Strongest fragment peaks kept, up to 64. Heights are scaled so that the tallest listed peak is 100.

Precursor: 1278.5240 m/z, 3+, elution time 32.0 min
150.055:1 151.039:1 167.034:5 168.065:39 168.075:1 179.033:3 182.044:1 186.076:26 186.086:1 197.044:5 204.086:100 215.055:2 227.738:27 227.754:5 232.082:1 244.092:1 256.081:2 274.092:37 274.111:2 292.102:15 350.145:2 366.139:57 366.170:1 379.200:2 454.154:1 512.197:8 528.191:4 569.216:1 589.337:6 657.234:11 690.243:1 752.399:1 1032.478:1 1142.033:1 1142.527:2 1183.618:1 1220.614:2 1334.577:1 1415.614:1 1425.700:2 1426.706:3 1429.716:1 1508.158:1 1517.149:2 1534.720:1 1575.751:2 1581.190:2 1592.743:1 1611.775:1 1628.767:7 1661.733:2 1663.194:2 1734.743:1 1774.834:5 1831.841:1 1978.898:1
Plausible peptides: {"NESLETYPLTMK carrying about 2408 Da of N-glycan of unsettled composition": "high, 90%"}
Ion assignments: [(168.065, "HexNAc-2H2O"), (186.076, "HexNAc-H2O"), (204.086, "HexNAc"), (244.092, "b2"), (274.092, "NeuAc-H2O"), (292.102, "NeuAc"), (366.139, "HexHexNAc"), (379.200, "y3"), (528.191, "Hex2HexNAc"), (589.337, "y5"), (657.234, "HexHexNAcNeuAc"), (752.399, "y6"), (1425.700, "Y0"), (1426.706, "Y0 13C"), (1628.767, "Y1"), (1831.841, "Y2")]

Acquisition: The enzyme used for digestion was trypsin. Method used for fragmentation: HCD.